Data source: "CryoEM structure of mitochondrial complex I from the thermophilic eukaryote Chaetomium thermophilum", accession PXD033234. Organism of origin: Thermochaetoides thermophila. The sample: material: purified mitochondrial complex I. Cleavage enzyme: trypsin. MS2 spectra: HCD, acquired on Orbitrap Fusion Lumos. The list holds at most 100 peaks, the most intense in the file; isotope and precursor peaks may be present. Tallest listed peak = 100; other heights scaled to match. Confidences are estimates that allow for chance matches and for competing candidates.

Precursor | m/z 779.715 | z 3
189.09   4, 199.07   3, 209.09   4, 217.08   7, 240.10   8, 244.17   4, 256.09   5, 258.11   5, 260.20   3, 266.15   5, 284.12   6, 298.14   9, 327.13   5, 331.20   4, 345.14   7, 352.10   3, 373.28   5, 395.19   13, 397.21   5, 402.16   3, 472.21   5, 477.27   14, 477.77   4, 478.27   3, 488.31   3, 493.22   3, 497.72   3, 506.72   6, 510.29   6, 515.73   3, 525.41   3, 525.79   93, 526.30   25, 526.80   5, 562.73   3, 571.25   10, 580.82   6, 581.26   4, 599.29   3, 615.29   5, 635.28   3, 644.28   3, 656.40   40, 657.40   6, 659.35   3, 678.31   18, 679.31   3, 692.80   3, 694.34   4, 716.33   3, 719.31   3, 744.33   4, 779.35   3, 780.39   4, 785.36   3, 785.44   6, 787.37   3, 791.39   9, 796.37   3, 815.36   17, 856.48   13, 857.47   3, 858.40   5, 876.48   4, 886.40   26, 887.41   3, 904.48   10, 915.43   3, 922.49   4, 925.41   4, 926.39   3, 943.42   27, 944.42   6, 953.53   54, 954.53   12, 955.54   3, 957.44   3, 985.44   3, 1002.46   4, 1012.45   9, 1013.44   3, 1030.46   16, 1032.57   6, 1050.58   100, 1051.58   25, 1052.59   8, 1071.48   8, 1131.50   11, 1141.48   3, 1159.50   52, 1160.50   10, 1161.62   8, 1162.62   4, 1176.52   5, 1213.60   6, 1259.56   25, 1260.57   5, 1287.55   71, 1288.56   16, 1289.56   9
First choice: TDQNREAAGSEQPPAEPADLLK, firm
Modifications: none | Calculated mass: 2336.1244 Da | Explained intensity: 87% | Cleavages seen: 17 of 21 | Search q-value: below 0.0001 | From protein: Vacuolar ATP synthase subunit d-like protein (CTHT_0033890, G0S621) | Position in protein: 149-170 | Neutral mass: 2336.123 Da
Peak labels: 189.09: a2, 199.07: b2-H2O, 217.08: b2, 240.10: int. EQ-H2O, 258.11: int. EQ, 260.20: y2, 266.15: int. PPA, 284.12: int. PAD, 298.14: int. PAE, 327.13: b3-H2O, 345.14: b3, 373.28: y3, 395.19: int. PPAE, 397.21: int. PADL, 402.16: int. GSEQ, 472.21: b9^2, 477.27: y9^2, 477.77: y9^2 isotope, 488.31: y4, 506.72: b10-H2O^2, 510.29: int. PADLL, 515.73: b10^2, 525.79: y10^2, 526.30: y10^2 isotope, 526.80: y10^2 2nd isotope, 571.25: b11-H2O^2, 580.82: y11-H2O^2, 581.26: int. PAEPAD, 615.29: b5, 635.28: b12-H2O^2, 644.28: b12^2, 656.40: y6, 657.40: y6 isotope, 692.80: b13^2, 716.33: a6, 744.33: b6, 785.44: y7, 787.37: a7, 815.36: b7, 856.48: y8, 857.47: y8 isotope, 858.40: a8, 886.40: b8, 887.41: b8 isotope, 915.43: a9, 925.41: b18^2, 926.39: b9-NH3, 943.42: b9, 944.42: b9 isotope, 953.53: y9, 954.53: y9 isotope, 955.54: y9 2nd isotope, 1002.46: a10, 1012.45: b10-H2O, 1030.46: b10, 1032.57: y10-H2O, 1050.58: y10, 1051.58: y10 isotope, 1052.59: y10 2nd isotope, 1131.50: a11, 1141.48: b11-H2O, 1159.50: b11, 1160.50: b11 isotope, 1161.62: y11-NH3, 1162.62: y11-NH3 isotope, 1259.56: a12, 1260.57: a12 isotope, 1287.55: b12, 1288.56: b12 isotope, 1289.56: b12 2nd isotope